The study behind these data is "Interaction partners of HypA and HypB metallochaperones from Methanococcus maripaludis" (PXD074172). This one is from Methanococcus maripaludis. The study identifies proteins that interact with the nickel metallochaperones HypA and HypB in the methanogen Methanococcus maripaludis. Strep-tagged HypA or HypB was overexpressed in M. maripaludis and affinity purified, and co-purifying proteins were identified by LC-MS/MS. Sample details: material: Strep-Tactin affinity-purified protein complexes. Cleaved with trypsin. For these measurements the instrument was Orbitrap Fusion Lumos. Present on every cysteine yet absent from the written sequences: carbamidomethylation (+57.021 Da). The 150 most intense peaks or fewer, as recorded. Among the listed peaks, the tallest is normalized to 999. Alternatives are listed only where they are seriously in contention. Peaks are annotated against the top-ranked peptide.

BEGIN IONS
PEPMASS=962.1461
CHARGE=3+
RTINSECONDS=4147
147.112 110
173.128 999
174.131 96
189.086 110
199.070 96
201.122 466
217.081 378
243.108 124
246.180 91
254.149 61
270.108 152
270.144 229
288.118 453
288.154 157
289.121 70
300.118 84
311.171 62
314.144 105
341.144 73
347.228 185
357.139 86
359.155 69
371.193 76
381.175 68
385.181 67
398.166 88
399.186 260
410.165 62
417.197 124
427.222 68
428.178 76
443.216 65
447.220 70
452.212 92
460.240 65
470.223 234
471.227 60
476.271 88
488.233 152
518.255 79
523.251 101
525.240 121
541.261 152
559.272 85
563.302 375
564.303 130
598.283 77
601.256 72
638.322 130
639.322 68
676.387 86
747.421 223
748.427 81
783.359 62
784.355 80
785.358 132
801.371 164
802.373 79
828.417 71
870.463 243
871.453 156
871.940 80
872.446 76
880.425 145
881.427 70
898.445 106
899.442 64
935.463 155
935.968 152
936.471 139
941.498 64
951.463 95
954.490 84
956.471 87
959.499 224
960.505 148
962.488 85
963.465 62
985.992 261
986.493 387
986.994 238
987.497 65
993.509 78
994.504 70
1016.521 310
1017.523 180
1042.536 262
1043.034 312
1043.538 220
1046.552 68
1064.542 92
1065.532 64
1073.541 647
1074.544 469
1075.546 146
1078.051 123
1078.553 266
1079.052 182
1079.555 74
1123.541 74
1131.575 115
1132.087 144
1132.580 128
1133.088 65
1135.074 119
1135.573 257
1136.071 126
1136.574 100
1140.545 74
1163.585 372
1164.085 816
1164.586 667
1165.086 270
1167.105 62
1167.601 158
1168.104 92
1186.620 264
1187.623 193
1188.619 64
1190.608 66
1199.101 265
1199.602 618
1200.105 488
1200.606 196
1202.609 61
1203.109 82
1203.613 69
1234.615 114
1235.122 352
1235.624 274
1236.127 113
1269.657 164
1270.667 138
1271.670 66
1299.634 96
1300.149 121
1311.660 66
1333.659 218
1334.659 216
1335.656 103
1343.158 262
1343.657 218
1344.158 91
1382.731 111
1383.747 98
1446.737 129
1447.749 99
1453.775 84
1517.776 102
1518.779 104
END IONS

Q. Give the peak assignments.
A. 147.112 [y1+] | 173.128 [a2+] | 174.131 [a2+ iso1] | 189.086 [internal-SE-CO] | 199.070 [internal-SE-H2O] | 201.122 [b2+] | 217.081 [internal-SE] | 243.108 [internal-AGN] | 246.180 [y2+] | 270.108 [internal-GPD] | 270.144 [b3-H2O+] | 288.118 [internal-SEA] | 288.154 [b3+] | 289.121 [internal-SEA iso1] | 314.144 [internal-AAGN] | 341.144 [internal-GPDA] | 347.228 [y3+] | 359.155 [internal-SEAA] | 399.186 [b4-H2O+] | 417.197 [b4+] | 460.240 [a5+] | 470.223 [b5-H2O+] | 471.227 [b5-H2O+ iso1] | 476.271 [y4+] | 488.233 [b5+] | 541.261 [b6-H2O+] | 559.272 [b6+] | 563.302 [y5+] | 564.303 [y5+ iso1] | 598.283 [b7-H2O+] | 676.387 [y6+] | 747.421 [y7+] | 748.427 [y7+ iso1] | 783.359 [b9-H2O+] | 801.371 [b9+] | 802.373 [b9+ iso1] | 898.445 [y18-NH3++] | 935.463 [y19++] | 935.968 [y19++ iso1] | 936.471 [y19++ iso2] | 941.498 [y9-H2O+] | 956.471 [precursor-NH3+++] | 959.499 [y9+] | 960.505 [y9+ iso1] | 985.992 [y20++] | 986.493 [y20++ iso1] | 986.994 [y20++ iso2] | 987.497 [y20++ iso3] | 1016.521 [y10+] | 1017.523 [y10+ iso1] | 1042.536 [y21++] | 1043.034 [y21++ iso1] | 1043.538 [y21++ iso2] | 1073.541 [y11+] | 1074.544 [y11+ iso1] | 1075.546 [y11+ iso2] | 1078.051 [y22++] | 1078.553 [y22++ iso1] | 1079.052 [y22++ iso2] | 1079.555 [y22++ iso3] | 1135.074 [y23++] | 1135.573 [y23++ iso1] | 1136.071 [y23++ iso2] | 1136.574 [y23++ iso3] | 1163.585 [y24++] | 1164.085 [y24++ iso1] | 1164.586 [y24++ iso2] | 1165.086 [y24++ iso3] | 1167.105 [y25-CH4SO++] | 1167.601 [y25-CH4SO++ iso1] | 1168.104 [y25-CH4SO++ iso2] | 1186.620 [y12+] | 1187.623 [y12+ iso1] | 1188.619 [y12+ iso2] | 1199.101 [y25++] | 1199.602 [y25++ iso1] | 1200.105 [y25++ iso2] | 1200.606 [y25++ iso3] | 1234.615 [y26++] | 1269.657 [y13-CH4SO+] | 1270.667 [y13-CH4SO+ iso1] | 1271.670 [y13-CH4SO+ iso2] | 1333.659 [y13+] | 1334.659 [y13+ iso1] | 1335.656 [y13+ iso2] | 1446.737 [y14+] | 1447.749 [y14+ iso1] | 1453.775 [y15-CH4SO+] | 1517.776 [y15+] | 1518.779 [y15+ iso1]

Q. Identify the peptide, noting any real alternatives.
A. SLSEAAGNAITGASHAIM[+15.9949]IGGPDAISETVK, 0.99

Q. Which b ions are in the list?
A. b2, b3, b4, b5, b6 and b9.

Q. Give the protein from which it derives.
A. Methanogen extracellular protein (TIGR04279 family) (MMP0369, Q6M0A2), residues 58 to 87.

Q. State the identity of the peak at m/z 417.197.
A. Peak at m/z 417.197, assigned b4+: the first 4 residues (SLSE), charge 1+.

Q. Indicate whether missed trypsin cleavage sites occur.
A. None present.